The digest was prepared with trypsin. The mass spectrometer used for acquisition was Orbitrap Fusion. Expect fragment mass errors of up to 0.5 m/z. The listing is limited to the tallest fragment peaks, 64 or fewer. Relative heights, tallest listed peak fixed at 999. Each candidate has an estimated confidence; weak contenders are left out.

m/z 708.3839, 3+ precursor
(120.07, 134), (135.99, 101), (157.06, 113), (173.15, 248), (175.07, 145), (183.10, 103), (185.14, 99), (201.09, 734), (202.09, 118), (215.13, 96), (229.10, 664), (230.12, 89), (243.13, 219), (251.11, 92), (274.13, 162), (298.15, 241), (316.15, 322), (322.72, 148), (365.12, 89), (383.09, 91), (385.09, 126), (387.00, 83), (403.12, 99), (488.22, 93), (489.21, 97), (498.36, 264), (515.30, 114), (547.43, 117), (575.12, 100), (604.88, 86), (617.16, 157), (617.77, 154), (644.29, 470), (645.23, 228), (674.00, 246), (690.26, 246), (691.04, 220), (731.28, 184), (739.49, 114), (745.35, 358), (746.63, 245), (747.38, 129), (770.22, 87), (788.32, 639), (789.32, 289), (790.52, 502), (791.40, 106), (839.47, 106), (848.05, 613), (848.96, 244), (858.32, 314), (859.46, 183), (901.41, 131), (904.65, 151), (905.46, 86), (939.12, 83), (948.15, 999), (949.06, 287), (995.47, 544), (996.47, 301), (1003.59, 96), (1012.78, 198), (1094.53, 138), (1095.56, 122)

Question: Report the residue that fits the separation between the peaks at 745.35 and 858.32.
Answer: A difference of 112.97 is observed; it matches leucine or isoleucine (L/I), residue mass 113.08.

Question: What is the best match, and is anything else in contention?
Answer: VESLDSLGDLVHLTELNIR (99%)

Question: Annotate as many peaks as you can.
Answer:
948.15	y17^2
201.09	a2
229.10	b2
848.05	y15^2
995.47	y8
790.52	y14^2
644.29	y5
745.35	y6
316.15	b3
858.32	y7
996.47	y8 iso1
690.26	y12^2 or b13^2
298.15	b3-H2O
645.23	y5 iso1
1012.78	y18^2
731.28	b14-H2O^2
859.46	y7 iso1
904.65	y16^2
322.72	y5^2
175.07	y1
1094.53	y9
1095.56	y9 iso1
515.30	y4
157.06	y1-H2O
939.12	y17-H2O^2

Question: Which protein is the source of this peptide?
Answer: LD23158p (Dmel\CG2247, Q9VYW5, Drosophila melanogaster), residues 794 to 812.

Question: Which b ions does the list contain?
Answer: b2 and b3.

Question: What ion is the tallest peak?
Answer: The peak at m/z 948.15 is the ion y17^2, which here means the last 17 residues (SLDSLGDLVHLTELNIR), charge 2+.